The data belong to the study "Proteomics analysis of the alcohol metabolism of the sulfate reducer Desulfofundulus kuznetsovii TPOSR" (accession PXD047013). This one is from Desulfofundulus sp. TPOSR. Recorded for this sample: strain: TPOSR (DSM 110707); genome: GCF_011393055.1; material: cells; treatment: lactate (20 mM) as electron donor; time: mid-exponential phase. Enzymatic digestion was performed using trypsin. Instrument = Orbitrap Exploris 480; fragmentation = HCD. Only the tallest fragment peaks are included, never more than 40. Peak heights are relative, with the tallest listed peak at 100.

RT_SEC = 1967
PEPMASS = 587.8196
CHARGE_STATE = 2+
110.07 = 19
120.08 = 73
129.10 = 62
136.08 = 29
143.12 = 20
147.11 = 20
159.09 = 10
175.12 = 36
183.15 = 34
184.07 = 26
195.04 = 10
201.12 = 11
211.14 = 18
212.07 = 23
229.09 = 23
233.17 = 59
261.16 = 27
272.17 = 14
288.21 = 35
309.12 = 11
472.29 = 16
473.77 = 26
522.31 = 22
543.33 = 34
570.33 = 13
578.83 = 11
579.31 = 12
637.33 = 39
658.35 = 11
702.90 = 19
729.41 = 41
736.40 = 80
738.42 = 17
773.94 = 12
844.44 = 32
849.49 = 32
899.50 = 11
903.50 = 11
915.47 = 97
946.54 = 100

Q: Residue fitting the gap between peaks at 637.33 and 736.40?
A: Gap of 99.07 observed, consistent with residue mass 99.07 for valine (V).

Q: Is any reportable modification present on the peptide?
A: No, there is none to report.

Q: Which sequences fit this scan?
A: NNPIVDSFIR
Estimated confidence: 0.99
Competing matches: none

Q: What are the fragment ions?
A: 946.54 [y8] | 736.40 [y6] | 120.08 [imm. F] | 637.33 [y5] | 175.12 [y1] | 288.21 [y2] | 183.15 [int PI-CO] | 849.49 [y7] | 473.77 [y8^2] | 212.07 [b2-NH3] | 229.09 [b2] | 522.31 [y4] | 211.14 [int PI] | 579.31 [parent-NH3^2] | 309.12 [b3-NH3]
Probable second peptide in the scan: FLADWATVPR (2+, m/z 588.32): 261.16 [b2] | 272.17 [y2] | 472.29 [y4] | 543.33 [y5] | 729.41 [y6] | 844.44 [y7] | 915.47 [y8]